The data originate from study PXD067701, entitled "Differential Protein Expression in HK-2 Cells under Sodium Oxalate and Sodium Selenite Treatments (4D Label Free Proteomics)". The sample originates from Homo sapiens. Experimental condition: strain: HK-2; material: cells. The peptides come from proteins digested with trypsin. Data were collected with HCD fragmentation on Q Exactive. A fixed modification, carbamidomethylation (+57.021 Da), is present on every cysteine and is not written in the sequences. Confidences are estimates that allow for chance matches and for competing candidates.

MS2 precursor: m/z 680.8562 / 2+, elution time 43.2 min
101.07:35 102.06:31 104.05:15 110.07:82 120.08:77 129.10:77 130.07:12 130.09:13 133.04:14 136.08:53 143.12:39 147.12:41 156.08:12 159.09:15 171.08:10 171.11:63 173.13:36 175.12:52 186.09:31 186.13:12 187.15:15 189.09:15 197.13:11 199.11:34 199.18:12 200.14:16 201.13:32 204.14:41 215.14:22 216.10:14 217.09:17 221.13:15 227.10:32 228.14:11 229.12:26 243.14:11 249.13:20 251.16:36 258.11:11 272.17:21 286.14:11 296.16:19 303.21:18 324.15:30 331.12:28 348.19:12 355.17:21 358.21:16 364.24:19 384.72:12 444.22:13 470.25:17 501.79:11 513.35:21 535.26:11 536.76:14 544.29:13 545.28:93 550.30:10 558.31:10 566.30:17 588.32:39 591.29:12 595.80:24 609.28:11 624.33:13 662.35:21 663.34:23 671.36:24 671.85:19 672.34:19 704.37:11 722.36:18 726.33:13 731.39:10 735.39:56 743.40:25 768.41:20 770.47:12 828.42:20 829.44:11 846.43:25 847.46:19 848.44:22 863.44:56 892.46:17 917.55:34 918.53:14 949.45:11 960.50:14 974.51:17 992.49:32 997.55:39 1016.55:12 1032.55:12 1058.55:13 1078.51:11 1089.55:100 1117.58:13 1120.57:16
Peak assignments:
- 101.07: imm Q
- 102.06: imm E
- 120.08: imm F
- 143.12: a2
- 171.11: b2
- 175.12: y1
- 355.17: int PEQ
- 536.76: y9-17^2
- 545.28: y9^2
- 588.32: y5
- 595.80: y10^2
- 671.85: precursor-18^2
- 672.34: precursor-17^2
- 735.39: y6
- 863.44: y7
- 992.49: y8
- 1089.55: y9
Call: GLTPEQFGENLR - high, 99%
Modifications: none
Chemical formula: C59H93N17O20
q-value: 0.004
Protein match: Transcription elongation factor SPT6 (SUPT6H, Q7KZ85)
Protein's organism: Homo sapiens
Observed mass: 1359.698 Da
Termini: one end was not made by the enzyme
Order not shown by the fragments: G1-L2, G8-L11